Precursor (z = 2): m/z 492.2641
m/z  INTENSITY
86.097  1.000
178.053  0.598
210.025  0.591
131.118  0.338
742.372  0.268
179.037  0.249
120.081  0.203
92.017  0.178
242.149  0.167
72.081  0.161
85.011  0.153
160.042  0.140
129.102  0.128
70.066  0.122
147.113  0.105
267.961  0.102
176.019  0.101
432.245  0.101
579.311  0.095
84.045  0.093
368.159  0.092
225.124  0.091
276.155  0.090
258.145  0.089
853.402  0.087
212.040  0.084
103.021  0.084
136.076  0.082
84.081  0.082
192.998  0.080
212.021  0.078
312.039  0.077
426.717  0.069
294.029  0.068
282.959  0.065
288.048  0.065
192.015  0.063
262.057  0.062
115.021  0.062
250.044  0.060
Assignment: LQYFGVEK
Confidence in the match: 99%
Next best: none
PTMs: none
Elemental formula: C47H70N10O13
Precursor mass error: +1.3 ppm
Matched intensity: 47%
Backbone bonds with an ion: 5 of 7
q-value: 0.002
Precursor neutral mass: 982.514 Da
Identified fragments: 147.113: y1, 276.155: y2, 432.245: y4, 579.311: y5, 742.372: y6, 242.149: b2, 129.102: y1-H2O, 258.145: y2-H2O, 853.402: y7-NH3, 426.717: y7-H2O++, 225.124: b2-NH3, 368.159: internal YFG, 72.081: immonium V, 84.045: immonium E-H2O, 84.081: immonium K-NH3, 86.097: immonium L/I, 120.081: immonium F, 136.076: immonium Y

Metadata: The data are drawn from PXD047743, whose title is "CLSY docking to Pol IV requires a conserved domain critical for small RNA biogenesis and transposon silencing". Source organism: Arabidopsis thaliana. Experimental condition: material: flowers, immunoprecipitated. The enzyme used for digestion was trypsin. Source instrument: Q Exactive.